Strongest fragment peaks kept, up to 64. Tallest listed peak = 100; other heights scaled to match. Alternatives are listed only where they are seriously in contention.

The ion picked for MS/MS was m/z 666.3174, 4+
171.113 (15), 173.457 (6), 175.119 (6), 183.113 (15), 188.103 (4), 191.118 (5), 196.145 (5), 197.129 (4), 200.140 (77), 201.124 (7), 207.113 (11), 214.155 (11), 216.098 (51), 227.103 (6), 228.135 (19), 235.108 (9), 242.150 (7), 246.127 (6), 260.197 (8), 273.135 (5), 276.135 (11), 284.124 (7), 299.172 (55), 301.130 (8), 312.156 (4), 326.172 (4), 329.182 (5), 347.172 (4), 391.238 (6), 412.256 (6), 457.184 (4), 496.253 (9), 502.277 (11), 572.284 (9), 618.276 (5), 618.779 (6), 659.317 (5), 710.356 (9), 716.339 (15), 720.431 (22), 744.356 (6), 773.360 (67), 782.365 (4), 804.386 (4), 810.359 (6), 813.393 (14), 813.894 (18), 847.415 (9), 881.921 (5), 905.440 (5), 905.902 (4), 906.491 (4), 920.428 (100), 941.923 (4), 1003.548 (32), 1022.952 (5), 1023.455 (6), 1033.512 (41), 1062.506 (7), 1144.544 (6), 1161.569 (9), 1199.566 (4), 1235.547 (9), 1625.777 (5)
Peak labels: 260.197: y2; 391.238: y3; 710.356: y6; 847.415: y7; 1062.506: y9; 1199.566: y10; 1625.777: y14; 813.393: y14++; 881.921: y15++; 228.135: b2; 347.172: y6-NH3++; 804.386: y14-H2O++; 200.140: a2; 813.894: y14++ iso1
Call: NIYAFQYHPEVTHSQHGFDMLK
Estimated probability: 0.90
PTMs: none | Molecular formula: C122H172N32O34S | Precursor mass error: -1.1 ppm | Bonds covered: 9 of 21 | Source protein: GMP synthase [glutamine-hydrolyzing] (guaA, Q8RDR4) | Taxon: Fusobacterium nucleatum | Precursor neutral mass: 2661.240 Da | Residues whose order the peaks leave open: N1-I2, Y3-Y7, P9-T12, S14-Q15, G17-D19, L21-K22
Likely co-fragmented peptide: TNLPADPSIYIK, 2+, precursor 666.37. Ions: 216.098: b2; 329.182: b3; 720.431: y6; 906.491: y8; 1003.548: y9

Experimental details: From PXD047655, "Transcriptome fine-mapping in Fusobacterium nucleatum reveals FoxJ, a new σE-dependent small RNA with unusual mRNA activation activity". This one is from Fusobacterium nucleatum subsp. nucleatum ATCC 23726. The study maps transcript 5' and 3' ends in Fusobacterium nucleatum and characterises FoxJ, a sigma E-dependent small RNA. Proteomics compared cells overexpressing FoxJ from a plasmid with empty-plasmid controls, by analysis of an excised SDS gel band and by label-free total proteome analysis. Digestion: trypsin. Note that the data were acquired on Orbitrap Fusion with HCD fragmentation.